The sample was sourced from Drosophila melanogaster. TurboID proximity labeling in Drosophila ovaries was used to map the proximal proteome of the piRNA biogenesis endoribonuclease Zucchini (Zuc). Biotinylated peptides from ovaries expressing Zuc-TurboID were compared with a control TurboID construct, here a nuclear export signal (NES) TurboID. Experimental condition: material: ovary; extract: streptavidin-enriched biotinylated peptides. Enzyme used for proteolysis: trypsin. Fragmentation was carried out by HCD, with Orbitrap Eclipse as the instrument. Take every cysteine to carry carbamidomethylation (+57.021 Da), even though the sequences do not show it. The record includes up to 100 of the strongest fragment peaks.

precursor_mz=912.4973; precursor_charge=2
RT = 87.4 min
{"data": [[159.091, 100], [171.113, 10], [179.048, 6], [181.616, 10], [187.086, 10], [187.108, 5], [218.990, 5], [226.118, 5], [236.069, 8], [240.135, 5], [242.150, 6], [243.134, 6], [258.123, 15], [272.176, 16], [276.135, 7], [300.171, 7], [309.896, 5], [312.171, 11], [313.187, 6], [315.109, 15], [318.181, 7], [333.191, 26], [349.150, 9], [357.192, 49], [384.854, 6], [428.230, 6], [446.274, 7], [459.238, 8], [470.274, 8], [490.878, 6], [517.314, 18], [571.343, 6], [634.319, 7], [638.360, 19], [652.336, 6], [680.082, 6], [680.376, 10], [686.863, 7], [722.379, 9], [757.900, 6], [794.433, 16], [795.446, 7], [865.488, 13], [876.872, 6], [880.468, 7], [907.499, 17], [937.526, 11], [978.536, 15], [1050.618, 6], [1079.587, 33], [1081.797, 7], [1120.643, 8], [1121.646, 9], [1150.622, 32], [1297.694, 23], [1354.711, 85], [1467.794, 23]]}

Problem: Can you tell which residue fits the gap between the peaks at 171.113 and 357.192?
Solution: Delta = 186.079; match: tryptophan (W) (residue mass 186.079).

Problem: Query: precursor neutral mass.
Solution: 1822.980 Da, found by subtracting 1.00728 from the m/z and multiplying the difference by 2.

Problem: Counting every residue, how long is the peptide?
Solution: 16 amino acid residues.

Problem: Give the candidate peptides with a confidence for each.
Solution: VAWLGFATALNYAIWK
Posterior probability: 99%
Other candidates: none found

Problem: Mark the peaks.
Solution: 159.091 [imm(W)]; 171.113 [b2]; 258.123 [int(AW)]; 272.176 [int(WL-28)]; 276.135 [int(GFA)]; 300.171 [int(WL)]; 318.181 [int(LGF)]; 333.191 [y2]; 349.150 [int(NYA)]; 357.192 [b3]; 428.230 [int(AWLG)]; 446.274 [y3]; 470.274 [b4]; 517.314 [y4]; 680.376 [y5]; 907.499 [y7]; 978.536 [y8]; 1079.587 [y9]; 1150.622 [y10]; 1297.694 [y11]; 1354.711 [y12]; 1467.794 [y13]

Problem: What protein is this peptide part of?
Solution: GH02075p (Tspo, Q9VPR1), residues 147 to 162.

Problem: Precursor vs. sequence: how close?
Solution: Expected m/z 912.4958; deviation +1.7 ppm.

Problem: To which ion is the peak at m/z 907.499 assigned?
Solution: The ion y7 gives the peak at m/z 907.499; it corresponds to the last 7 residues (LNYAIWK), charge 1+.